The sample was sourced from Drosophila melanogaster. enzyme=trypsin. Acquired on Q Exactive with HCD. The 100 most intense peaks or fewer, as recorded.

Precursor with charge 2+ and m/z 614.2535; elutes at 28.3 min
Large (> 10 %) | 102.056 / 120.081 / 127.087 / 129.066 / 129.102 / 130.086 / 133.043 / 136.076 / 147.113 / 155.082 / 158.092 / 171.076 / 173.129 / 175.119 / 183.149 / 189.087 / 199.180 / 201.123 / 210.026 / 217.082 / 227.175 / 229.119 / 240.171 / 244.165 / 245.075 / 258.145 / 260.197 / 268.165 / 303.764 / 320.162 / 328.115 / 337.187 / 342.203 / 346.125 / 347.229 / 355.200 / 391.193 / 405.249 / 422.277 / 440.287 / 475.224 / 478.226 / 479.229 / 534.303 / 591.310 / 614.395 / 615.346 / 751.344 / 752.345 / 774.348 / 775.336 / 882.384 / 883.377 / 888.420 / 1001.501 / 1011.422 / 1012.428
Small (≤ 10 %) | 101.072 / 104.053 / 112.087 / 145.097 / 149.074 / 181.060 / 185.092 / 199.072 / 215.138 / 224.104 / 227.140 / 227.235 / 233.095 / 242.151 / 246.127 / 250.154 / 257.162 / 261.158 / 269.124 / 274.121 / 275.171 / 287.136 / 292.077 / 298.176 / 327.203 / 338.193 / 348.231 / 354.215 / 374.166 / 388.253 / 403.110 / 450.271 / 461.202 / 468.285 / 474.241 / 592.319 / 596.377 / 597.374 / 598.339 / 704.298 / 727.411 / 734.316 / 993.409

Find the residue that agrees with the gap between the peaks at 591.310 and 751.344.
Measured gap 160.034 versus residue mass 160.031: a match to cysteine (C) with carbamidomethylation.

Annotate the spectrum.
175.119: y1 +R | 391.193: y3 +SE | 478.226: y4 +S | 591.310: y5 +L | 751.344: y6 +C[Carbamidomethyl] | 882.384: y7 +M | 1011.422: y8 +E | 217.082: b2 +TD | 346.125: b3 +E | 158.092: y1-NH3 | 287.136: y2-NH3 | 374.166: y3-NH3 | 461.202: y4-NH3 | 734.316: y6-NH3 | 993.409: y8-H2O | 199.072: b2-H2O | 328.115: b3-H2O | 189.087: a2 | 102.056: E immonium | 104.053: M immonium | 112.087: R-NH3 immonium | 133.043: C(cam) immonium | 479.229: y4 isotope | 592.319: y5 isotope | 752.345: y6 isotope | 1012.428: y8 isotope

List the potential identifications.
- TDEMC[Carbamidomethyl]LSSER	high

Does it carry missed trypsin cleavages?
Zero missed sites.